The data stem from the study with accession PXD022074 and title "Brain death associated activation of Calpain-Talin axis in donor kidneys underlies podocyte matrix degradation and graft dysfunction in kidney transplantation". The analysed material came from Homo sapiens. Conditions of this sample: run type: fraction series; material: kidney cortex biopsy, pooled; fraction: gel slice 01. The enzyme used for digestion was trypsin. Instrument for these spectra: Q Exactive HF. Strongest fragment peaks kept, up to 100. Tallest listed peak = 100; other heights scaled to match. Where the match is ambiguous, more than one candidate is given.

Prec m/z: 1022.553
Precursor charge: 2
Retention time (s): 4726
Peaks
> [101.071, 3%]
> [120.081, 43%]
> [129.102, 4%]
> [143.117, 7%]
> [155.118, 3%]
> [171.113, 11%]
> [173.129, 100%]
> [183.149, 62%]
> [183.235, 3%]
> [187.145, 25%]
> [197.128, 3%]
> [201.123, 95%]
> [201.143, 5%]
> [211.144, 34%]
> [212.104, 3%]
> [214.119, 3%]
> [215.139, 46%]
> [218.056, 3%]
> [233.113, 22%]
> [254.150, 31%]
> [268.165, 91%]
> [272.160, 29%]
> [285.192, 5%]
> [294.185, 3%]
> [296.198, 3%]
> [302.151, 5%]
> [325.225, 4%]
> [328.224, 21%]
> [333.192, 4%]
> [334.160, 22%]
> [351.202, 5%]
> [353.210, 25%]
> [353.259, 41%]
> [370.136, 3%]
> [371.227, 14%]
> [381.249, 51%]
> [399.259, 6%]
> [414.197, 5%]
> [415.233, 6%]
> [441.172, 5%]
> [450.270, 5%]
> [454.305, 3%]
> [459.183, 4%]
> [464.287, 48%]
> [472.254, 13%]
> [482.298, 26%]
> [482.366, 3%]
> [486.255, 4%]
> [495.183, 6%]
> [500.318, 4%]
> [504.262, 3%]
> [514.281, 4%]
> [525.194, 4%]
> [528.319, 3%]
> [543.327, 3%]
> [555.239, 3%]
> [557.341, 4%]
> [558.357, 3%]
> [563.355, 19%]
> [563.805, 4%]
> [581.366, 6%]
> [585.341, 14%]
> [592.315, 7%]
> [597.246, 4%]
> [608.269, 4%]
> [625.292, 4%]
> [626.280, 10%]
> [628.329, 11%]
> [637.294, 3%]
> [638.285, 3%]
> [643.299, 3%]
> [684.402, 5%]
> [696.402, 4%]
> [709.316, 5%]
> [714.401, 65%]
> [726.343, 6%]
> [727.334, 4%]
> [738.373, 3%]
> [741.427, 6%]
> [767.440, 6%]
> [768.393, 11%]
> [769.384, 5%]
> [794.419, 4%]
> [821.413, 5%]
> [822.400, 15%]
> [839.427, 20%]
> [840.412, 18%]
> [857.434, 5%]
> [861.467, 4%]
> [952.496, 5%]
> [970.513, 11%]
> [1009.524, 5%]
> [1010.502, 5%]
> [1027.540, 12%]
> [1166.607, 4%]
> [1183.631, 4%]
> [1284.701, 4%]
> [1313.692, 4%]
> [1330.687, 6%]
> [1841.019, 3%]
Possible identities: {"TLIANDGTALGVGFPIGITVD": "confident, 99%"}
Calculated mass: 2043.0888 Da
Intensity explained: 48%
Bond coverage: 12 of 20
Source protein: Low-density lipoprotein receptor-related protein 2 (LRP2, P98164)
Organism: Homo sapiens
Specificity: one end was not made by the enzyme
Explained peaks: 268.17 = int(PIG), 714.40 = y7, 381.25 = b4-H2O, 215.14 = b2, 120.08 = imm(F), 254.15 = int(GIT-H2O), 272.16 = int(GIT), 482.30 = int(PIGIT), 187.15 = a2, 334.16 = y3, 233.11 = y2, 328.22 = b3, 839.43 = b9-H2O, 840.41 = b9-NH3, 371.23 = int(GITV), 1027.54 = b11, 628.33 = b6, 970.51 = b10, 768.39 = b8-H2O, 1330.69 = b14, 399.26 = b4, 415.23 = int(GFPI), 581.37 = int(PIGITV), 302.15 = int(GFP), 1009.52 = b11-H2O, 1010.50 = b11-NH3, 952.50 = b10-H2O, 414.20 = int(IAND), 857.43 = b9, 1183.63 = b13, 1166.61 = b13-NH3, 486.26 = y5-H2O, 861.47 = y8, 197.13 = b2-H2O, 504.26 = y5, 214.12 = int(GVG)